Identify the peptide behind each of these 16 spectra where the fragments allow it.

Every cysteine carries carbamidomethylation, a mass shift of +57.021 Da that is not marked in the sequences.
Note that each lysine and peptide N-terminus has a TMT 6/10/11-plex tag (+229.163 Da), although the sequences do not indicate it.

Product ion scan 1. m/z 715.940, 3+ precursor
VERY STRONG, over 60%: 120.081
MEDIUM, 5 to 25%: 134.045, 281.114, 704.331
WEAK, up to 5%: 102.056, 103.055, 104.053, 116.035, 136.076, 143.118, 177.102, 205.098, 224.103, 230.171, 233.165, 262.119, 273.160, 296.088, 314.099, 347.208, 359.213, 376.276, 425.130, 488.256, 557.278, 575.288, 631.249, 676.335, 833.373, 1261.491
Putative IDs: none found

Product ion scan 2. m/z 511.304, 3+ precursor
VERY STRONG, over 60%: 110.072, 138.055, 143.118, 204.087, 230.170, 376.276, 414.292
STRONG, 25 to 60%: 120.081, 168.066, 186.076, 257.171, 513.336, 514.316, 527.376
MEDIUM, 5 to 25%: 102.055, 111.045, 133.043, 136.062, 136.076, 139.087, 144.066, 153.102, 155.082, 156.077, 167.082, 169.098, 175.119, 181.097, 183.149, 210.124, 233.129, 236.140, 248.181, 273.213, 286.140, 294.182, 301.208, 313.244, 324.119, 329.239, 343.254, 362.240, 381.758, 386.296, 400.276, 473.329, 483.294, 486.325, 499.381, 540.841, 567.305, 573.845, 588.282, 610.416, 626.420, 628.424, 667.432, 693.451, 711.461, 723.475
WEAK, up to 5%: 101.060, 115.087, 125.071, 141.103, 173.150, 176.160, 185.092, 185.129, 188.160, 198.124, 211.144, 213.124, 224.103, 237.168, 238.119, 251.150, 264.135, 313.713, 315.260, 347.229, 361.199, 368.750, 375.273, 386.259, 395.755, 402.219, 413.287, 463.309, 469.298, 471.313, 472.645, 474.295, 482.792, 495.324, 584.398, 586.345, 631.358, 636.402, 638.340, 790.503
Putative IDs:
1) ALITT[+79.9663]PLHK 0.90
2) ALIT[+79.9663]TPLHK 0.10
The site of the modification is ambiguous.
Peak annotations for the first candidate: y1 at 376.276; cleaved tag at 230.170; H immonium at 110.072; b2 at 414.292; y2 at 513.336; y2++ at 257.171; b3 at 527.376; b1 at 301.208; b5-H3PO4 at 711.461; y3 at 626.420; b4-H2O at 610.416; y4 at 723.475; a3 at 499.381; a2 at 386.296; y4++ at 362.240; a1 at 273.213; b4 at 628.424; y2-H2O at 495.324; y3++ at 313.713

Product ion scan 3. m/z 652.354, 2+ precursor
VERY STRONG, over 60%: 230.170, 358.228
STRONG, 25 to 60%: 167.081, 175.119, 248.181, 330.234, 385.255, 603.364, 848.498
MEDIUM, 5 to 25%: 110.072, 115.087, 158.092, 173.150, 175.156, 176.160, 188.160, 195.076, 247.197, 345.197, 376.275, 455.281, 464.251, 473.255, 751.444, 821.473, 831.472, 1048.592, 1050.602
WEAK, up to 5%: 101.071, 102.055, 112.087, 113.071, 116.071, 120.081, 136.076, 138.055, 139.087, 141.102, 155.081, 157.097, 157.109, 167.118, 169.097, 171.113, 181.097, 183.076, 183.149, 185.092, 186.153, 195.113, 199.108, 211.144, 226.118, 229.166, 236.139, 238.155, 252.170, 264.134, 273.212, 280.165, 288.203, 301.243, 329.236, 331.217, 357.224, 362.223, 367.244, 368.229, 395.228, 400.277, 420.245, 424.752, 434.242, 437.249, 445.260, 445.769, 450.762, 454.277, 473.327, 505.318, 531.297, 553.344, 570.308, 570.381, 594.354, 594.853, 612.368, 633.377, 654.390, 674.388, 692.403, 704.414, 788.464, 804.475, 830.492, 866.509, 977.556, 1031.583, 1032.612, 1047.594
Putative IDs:
1) QPPTVS[+79.9663]PIR 0.98
Peak annotations: b1 at 358.228; cleaved tag at 230.170; a1 at 330.234; y8-H3PO4 at 848.498; y1 at 175.119; y3 at 385.255; p-H3PO4++ at 603.364; y7-H3PO4 at 751.444; y1-NH3 at 158.092; b2 at 455.281; b6-H3PO4 at 821.473; R-NH3 immonium at 112.087; internal PI-CO at 183.149; y6-H3PO4 at 654.390; y4-H3PO4 at 454.277; y3-NH3 at 368.229; internal PP at 195.113; internal PI at 211.144; Q immonium at 101.071; y5-H3PO4 at 553.344; y8-H3PO4++ at 424.752; internal PPTV at 395.228; y1-H2O at 157.109; internal PT-H2O at 181.097; y2 at 288.203; internal PP-CO at 167.118; internal PT-CO at 171.113; internal PT at 199.108; y3-H2O at 367.244

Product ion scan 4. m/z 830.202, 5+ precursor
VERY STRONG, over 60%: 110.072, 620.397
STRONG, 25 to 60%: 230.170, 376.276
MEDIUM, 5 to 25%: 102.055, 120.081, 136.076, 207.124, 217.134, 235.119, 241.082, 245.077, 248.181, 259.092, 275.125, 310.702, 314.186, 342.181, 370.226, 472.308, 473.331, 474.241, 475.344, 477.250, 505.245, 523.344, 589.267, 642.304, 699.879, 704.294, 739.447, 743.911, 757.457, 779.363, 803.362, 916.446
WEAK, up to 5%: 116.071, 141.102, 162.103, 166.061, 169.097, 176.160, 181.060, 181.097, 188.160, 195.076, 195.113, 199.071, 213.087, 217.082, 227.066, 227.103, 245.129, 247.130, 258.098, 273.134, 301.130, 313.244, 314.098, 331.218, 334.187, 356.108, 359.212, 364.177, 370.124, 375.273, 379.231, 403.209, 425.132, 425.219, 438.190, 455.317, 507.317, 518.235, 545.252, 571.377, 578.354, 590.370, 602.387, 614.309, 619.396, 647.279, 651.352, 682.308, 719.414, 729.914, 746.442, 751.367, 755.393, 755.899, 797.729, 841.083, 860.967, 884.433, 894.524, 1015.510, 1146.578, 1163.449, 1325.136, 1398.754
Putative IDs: unknown

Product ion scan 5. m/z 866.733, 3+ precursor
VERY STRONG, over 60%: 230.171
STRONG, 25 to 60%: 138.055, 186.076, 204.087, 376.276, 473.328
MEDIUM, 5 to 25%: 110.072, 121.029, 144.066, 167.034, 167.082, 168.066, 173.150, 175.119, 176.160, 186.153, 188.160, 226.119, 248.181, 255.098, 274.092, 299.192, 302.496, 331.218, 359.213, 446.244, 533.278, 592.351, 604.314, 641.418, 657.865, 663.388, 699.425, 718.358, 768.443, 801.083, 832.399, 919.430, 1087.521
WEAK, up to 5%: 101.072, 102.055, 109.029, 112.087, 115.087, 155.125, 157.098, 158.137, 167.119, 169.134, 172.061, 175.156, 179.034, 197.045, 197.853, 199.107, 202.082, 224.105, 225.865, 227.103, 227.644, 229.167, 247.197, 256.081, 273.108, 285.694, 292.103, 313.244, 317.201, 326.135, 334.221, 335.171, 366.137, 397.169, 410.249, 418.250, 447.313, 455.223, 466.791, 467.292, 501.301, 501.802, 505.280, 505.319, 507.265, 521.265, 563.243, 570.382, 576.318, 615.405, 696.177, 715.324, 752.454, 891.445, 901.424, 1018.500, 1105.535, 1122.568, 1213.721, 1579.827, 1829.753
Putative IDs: none found

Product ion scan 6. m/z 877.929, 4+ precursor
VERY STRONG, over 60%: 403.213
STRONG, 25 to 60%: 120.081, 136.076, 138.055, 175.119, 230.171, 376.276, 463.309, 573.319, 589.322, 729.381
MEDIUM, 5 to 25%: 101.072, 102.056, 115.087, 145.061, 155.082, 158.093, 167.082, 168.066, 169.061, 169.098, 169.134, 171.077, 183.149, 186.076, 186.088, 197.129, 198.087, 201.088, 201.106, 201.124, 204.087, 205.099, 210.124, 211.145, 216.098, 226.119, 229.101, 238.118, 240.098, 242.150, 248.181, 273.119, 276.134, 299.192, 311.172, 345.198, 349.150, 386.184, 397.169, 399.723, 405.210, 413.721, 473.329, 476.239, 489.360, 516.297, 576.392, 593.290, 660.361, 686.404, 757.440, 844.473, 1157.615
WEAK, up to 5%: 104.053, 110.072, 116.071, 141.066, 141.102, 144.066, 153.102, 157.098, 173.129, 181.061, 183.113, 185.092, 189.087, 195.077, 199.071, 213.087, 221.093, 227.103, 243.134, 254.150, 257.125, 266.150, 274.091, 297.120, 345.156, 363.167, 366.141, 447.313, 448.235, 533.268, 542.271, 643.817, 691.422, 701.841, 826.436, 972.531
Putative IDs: not identified

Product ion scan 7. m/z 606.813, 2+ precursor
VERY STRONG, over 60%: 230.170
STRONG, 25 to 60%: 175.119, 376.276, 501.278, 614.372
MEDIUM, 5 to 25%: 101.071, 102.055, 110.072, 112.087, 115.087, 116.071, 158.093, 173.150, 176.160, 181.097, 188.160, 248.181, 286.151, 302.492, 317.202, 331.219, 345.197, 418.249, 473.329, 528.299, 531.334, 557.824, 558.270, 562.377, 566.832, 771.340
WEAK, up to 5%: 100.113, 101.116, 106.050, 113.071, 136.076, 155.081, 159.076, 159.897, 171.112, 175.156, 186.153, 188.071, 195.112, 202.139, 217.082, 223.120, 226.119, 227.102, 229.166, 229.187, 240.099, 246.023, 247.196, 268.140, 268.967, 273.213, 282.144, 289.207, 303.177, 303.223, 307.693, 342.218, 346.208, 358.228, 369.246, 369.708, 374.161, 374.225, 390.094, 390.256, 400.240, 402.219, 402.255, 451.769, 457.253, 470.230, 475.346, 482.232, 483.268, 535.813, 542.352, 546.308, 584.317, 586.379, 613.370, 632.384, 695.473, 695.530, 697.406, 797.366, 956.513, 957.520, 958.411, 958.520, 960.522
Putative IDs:
1) STLT[+79.9663]PTQR 0.90
Peak annotations: cleaved tag at 230.170; y1 at 175.119; y4 at 501.278; b4-H3PO4 at 614.372; y1-NH3 at 158.093; b1 at 317.202; b2 at 418.249; R-NH3 immonium at 112.087; p-H3PO4++ at 557.824; b3 at 531.334; y2-NH3 at 286.151; Q immonium at 101.071; a2 at 390.256; y2 at 303.177; y4-H2O at 483.268; b2-H2O at 400.240; y5-H3PO4 at 584.317; a1 at 289.207; y6-H3PO4 at 697.406

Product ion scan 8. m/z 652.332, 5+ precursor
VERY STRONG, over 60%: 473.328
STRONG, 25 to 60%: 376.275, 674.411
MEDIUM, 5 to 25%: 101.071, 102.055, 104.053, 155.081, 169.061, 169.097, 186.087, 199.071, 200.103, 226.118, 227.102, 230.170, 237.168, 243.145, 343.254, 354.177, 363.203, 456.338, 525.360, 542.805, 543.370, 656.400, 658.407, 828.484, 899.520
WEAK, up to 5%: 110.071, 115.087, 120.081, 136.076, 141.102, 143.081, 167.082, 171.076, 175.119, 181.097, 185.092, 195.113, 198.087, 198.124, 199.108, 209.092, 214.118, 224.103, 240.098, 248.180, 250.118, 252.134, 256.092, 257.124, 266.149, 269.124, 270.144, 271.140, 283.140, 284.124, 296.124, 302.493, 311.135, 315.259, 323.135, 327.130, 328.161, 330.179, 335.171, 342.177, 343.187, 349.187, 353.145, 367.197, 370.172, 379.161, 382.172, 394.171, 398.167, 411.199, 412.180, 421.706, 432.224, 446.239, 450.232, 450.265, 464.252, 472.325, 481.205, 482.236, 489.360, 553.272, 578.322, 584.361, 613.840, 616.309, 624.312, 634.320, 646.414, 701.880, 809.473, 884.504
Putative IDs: no confident match

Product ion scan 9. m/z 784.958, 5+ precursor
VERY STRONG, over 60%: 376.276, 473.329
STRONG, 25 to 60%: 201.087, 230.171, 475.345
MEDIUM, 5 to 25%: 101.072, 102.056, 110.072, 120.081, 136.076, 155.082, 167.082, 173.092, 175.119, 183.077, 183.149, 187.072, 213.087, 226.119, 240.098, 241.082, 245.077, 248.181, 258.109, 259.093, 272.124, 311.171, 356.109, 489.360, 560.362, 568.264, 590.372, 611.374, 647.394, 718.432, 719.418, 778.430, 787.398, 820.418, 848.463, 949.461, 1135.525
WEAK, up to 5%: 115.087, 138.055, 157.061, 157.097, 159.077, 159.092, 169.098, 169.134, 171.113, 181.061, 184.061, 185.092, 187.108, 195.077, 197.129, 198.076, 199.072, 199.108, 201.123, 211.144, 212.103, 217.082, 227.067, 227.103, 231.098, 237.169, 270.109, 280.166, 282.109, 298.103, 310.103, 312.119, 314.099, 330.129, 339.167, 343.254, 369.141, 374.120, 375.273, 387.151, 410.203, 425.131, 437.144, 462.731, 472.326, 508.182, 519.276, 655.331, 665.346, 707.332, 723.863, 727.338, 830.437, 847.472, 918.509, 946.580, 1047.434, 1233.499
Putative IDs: no peptide assigned

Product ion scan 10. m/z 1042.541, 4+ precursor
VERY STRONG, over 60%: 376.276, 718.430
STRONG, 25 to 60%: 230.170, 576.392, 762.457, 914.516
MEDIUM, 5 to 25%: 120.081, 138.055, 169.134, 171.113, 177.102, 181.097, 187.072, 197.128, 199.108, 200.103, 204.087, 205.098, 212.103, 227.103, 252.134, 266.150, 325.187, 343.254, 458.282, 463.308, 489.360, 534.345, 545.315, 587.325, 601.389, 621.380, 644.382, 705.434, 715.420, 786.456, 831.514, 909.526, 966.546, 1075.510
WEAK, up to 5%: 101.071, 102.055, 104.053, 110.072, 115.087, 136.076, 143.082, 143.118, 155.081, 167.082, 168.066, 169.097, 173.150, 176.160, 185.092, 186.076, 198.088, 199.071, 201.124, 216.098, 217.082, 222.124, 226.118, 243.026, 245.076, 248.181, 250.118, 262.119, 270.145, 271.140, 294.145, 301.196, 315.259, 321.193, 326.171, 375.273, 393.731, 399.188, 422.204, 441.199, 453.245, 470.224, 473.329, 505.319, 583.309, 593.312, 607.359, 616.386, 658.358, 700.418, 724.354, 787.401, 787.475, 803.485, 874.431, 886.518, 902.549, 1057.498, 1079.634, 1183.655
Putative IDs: no confident match

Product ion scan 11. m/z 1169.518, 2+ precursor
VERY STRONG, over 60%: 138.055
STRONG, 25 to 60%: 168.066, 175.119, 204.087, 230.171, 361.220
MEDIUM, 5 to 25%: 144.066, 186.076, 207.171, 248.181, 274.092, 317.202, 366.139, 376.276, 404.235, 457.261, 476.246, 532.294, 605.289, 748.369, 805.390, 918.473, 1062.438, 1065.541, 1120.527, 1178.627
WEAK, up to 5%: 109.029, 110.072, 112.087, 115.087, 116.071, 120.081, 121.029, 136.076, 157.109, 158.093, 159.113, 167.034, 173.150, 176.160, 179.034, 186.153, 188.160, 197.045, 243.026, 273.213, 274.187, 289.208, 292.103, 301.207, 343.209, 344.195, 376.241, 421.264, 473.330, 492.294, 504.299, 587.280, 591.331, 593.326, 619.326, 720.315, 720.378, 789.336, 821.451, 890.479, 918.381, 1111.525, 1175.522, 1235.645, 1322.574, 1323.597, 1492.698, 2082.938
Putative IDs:
1) SSQSEGIFLGSES[+79.9663]DEDSVR 0.85
2) SSQSEGIFLGS[+79.9663]ESDEDSVR 0.15
The site of the modification is ambiguous.
Peak annotations for the first candidate: y3 at 361.220; cleaved tag at 230.171; y1 at 175.119; y5 at 605.289; b6 at 805.390; b7 at 918.473; b1 at 317.202; b5 at 748.369; y10-H3PO4 at 1062.438; b3 at 532.294; p-H3PO4++ at 1120.527; y4 at 476.246; b8 at 1065.541; b9 at 1178.627; b2 at 404.235; a7 at 890.479; y1-NH3 at 158.093; b4 at 619.326; y11-H3PO4 at 1175.522; y7-H3PO4 at 789.336; a1 at 289.208; F immonium at 120.081; y5-H2O at 587.280; y2 at 274.187; R-NH3 immonium at 112.087; a3 at 504.299; y14-H3PO4 at 1492.698; y6 at 720.315; a5 at 720.378; b10 at 1235.645; a2 at 376.241; a4 at 591.331; y3-H2O at 343.209; y1-H2O at 157.109; y8-H3PO4 at 918.381; y3-NH3 at 344.195

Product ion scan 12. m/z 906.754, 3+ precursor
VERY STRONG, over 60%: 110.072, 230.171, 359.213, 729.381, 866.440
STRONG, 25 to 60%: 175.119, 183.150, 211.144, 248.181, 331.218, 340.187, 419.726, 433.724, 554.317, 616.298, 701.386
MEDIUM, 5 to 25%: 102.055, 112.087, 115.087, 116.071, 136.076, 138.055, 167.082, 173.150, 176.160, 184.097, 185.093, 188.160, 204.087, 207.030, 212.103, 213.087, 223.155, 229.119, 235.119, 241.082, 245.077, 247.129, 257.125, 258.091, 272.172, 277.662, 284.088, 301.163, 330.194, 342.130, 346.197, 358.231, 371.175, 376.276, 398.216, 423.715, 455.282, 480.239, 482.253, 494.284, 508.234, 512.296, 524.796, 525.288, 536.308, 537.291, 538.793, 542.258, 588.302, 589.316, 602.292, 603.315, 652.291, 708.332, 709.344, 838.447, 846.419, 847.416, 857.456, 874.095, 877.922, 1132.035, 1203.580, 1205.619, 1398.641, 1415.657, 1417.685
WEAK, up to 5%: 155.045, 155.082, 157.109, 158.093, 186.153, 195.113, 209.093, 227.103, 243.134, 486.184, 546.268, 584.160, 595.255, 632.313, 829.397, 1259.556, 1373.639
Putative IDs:
1) EPCLHPLEPDEVEYEPRGS[+79.9663]R 0.99
Peak annotations: H immonium at 110.072; cleaved tag at 230.171; b1 at 359.213; b5 at 866.440; b4 at 729.381; internal PL-CO at 183.150; y5-H3PO4 at 554.317; y1 at 175.119; b5++ at 433.724; internal PL at 211.144; internal PLE at 340.187; b3 at 616.298; a1 at 331.218; a4 at 701.386; a5 at 838.447; b8++ at 603.315; y5-H3PO4++ at 277.662; y10-H3PO4++ at 602.292; y12-H3PO4++ at 708.332; internal EPD at 342.130; b7++ at 538.793; internal PCLH at 508.234; y15-H3PO4++ at 877.922; R-NH3 immonium at 112.087; b8 at 1205.619; internal PCL at 371.175; y12-H3PO4 at 1415.657; E immonium at 102.055; y3-H3PO4 at 301.163; p-H3PO4+++ at 874.095; internal PD at 213.087; internal HP at 235.119; internal PC at 258.091; internal DE at 245.077; y10-H3PO4 at 1203.580; y7-H3PO4++ at 423.715; a3 at 588.302; y7-H3PO4 at 846.419; Y immonium at 136.076; internal EV at 229.119; y5 at 652.291; b6++ at 482.253; internal PD-CO at 185.093; y1-H2O at 157.109; internal YEPR at 546.268; internal EP at 227.103; y1-NH3 at 158.093; internal LE at 243.134; internal EP-H2O at 209.093; y14-H3PO4++ at 829.397

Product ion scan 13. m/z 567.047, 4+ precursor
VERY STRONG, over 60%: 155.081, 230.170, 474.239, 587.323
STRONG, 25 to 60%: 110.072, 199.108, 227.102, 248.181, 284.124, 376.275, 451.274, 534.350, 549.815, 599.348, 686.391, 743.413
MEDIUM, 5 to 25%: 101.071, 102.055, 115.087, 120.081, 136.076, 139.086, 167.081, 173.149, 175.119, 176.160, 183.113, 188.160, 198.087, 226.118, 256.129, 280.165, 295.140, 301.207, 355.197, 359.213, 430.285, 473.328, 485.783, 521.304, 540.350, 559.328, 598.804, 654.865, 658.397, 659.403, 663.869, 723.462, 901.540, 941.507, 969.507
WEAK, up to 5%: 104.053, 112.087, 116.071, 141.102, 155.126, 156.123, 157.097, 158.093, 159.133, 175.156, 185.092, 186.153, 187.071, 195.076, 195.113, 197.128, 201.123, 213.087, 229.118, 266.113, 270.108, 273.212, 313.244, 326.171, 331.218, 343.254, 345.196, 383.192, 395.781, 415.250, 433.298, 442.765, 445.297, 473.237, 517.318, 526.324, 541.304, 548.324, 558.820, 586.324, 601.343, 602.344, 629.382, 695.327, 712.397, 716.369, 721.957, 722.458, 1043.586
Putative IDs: no confident match

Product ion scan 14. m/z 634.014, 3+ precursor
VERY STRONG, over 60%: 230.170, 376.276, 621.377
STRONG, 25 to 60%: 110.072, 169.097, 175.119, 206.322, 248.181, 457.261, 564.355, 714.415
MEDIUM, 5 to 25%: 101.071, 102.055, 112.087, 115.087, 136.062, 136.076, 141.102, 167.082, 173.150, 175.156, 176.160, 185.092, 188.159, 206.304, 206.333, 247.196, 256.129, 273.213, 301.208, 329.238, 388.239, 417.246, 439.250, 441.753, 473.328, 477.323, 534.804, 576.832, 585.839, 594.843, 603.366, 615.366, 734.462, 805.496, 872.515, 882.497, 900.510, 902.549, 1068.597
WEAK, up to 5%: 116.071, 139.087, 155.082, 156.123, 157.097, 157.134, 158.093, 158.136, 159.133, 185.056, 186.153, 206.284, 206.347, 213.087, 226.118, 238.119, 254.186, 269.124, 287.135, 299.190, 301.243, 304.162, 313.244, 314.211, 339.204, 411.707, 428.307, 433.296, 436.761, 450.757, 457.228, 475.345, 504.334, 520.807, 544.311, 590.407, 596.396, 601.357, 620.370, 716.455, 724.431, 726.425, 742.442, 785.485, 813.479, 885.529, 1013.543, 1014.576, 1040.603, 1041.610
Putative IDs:
1) SRSLSAS[+79.9663]PALGSTK 0.70
2) SRSLS[+79.9663]ASPALGSTK 0.20
3) S[+79.9663]RSLSASPALGSTK 0.05
The site of the modification is ambiguous.
Peak annotations for the first candidate: cleaved tag at 230.170; y4 at 621.377; y1 at 376.276; y3 at 564.355; y5 at 734.462; y2 at 477.323; b9-H3PO4++ at 534.804; R-NH3 immonium at 112.087; y6 at 805.496; y7 at 902.549; b7-H3PO4 at 900.510; b9-H3PO4 at 1068.597; y4-H2O at 603.366; b7-H3PO4++ at 450.757; b6-H2O at 813.479; p-H3PO4+++ at 601.357; internal PALG at 339.204; y7-NH3 at 885.529; b5-H2O at 742.442; y5-H2O at 716.455

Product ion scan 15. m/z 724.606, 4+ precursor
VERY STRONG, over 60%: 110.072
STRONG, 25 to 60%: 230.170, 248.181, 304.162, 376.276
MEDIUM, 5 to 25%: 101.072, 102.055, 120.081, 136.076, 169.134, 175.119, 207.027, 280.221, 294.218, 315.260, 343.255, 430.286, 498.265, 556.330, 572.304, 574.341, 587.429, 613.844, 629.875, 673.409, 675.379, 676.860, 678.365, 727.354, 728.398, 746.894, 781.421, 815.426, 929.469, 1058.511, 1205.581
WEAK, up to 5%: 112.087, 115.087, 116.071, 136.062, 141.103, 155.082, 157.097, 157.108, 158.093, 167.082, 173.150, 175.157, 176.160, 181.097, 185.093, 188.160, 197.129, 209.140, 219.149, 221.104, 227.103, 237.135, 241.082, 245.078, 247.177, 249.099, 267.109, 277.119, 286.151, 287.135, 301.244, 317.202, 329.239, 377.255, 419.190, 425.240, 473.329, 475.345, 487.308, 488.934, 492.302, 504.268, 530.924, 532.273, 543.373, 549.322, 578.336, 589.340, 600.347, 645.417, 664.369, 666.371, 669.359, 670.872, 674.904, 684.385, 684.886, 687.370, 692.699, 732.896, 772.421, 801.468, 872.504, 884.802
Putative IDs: unassigned

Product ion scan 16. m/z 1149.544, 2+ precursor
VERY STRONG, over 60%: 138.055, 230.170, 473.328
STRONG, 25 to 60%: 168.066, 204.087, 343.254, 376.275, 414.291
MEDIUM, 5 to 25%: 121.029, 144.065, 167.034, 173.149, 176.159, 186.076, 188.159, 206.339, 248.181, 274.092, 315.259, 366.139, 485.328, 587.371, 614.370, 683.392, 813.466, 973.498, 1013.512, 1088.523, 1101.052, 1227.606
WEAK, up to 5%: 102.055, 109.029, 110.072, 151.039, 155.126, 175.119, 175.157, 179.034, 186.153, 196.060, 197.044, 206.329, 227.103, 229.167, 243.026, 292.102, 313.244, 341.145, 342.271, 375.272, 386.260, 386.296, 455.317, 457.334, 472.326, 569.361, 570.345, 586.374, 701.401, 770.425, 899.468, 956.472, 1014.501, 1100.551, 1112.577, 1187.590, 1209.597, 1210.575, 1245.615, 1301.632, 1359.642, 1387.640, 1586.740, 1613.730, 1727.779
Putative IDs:
1) IAAESS[+79.9663]ENVDCPENPK 0.85
2) IAAES[+79.9663]SENVDCPENPK 0.15
The site of the modification is ambiguous.
Peak annotations for the first candidate: y2 at 473.328; cleaved tag at 230.170; b1 at 343.254; b2 at 414.291; y1 at 376.275; a1 at 315.259; y5 at 813.466; y3 at 587.371; b3 at 485.328; y6 at 973.498; b10-H3PO4 at 1227.606; b4 at 614.370; b5-H2O at 683.392; p-H3PO4++ isotope at 1101.052; y7 at 1088.523; b8-H3PO4 at 1013.512; a4 at 586.374; b11-H3PO4 at 1387.640; p-H3PO4++ at 1100.551; b7-H3PO4 at 899.468; a2 at 386.296; b6-H3PO4 at 770.425; b9-H3PO4 at 1112.577; y8 at 1187.590; a3 at 457.334; internal PEN at 341.145; internal PE at 227.103; b14-H3PO4 at 1727.779; y2-H2O at 455.317; y3-NH3 at 570.345; y3-H2O at 569.361; y6-NH3 at 956.472; b5 at 701.401; b8-H3PO4 isotope at 1014.501; E immonium at 102.055; y9 at 1301.632; y12-H3PO4 at 1586.740; b13-H3PO4 at 1613.730

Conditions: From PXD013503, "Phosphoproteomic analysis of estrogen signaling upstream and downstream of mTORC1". Organism: Homo sapiens. Spectrometer: Q Exactive.